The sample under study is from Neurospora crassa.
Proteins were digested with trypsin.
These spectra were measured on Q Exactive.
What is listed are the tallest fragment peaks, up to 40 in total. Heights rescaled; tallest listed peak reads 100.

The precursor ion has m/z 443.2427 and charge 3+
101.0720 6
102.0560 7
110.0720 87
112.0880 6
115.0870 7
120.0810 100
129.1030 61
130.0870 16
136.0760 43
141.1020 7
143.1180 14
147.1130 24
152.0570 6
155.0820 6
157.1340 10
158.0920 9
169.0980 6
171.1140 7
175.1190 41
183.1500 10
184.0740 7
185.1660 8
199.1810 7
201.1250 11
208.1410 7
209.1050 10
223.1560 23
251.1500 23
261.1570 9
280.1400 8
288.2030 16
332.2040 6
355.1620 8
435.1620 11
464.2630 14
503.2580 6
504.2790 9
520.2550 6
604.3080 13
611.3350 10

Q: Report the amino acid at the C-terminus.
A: Lysine, i.e. K.

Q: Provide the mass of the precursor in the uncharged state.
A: 1326.706 Da, where the mass equals 3 times (m/z − 1.00728).

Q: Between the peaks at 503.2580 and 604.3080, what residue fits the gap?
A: The observed gap, 101.0500, agrees with the residue mass of threonine (T), 101.0477.

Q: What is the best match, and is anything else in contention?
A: HIVNFITGNANK - 99%

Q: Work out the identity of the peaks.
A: 147.11 [y1] | 261.16 [y2] | 503.26 [y5] | 604.31 [y6] | 251.15 [b2] | 464.26 [b4] | 611.34 [b5] | 129.10 [y1-H2O] | 130.09 [y1-NH3] | 332.20 [b3-H2O] | 223.16 [a2] | 110.07 [immonium H] | 120.08 [immonium F]

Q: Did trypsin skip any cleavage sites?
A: There are none.

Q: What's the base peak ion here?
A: Ion: immonium F. m/z: 120.0810. Corresponds to the immonium ion of phenylalanine.